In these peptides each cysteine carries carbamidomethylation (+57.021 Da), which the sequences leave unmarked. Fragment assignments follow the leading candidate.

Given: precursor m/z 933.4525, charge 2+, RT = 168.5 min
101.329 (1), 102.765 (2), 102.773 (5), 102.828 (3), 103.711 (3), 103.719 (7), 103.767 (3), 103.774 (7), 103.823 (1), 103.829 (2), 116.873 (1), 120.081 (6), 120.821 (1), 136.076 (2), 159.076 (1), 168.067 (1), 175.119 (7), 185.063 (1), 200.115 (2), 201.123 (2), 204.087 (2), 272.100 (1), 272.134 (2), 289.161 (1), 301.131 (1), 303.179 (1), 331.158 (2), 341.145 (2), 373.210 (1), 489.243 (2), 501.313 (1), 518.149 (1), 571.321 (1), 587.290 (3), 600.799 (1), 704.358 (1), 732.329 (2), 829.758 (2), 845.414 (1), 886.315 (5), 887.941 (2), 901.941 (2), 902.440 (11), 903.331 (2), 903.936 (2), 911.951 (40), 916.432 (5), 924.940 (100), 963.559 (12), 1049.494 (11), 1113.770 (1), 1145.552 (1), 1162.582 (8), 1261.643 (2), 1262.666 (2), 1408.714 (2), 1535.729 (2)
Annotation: 136.076 -> Imm-Y; 175.119 -> y1+; 200.115 -> b1+; 201.123 -> int. LS; 272.134 -> y2-NH3+; 289.161 -> y2+; 331.158 -> b2+; 501.313 -> y4+; 886.315 -> b7-NH3+; 903.331 -> b7+; 924.940 -> p-NH3++; 963.559 -> y8+; 1261.643 -> y11-NH3+; 1535.729 -> y13+
Proposed sequence: [Carbamyl]-RMPCAEDYLSVVLNR
Probability correct: 40%

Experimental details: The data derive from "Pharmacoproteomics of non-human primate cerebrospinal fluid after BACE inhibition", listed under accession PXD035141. This one is from Macaca mulatta. Conditions of this sample: material: cerebrospinal fluid. The proteins underwent trypsin digestion. Instrument = Q Exactive; fragmentation = HCD.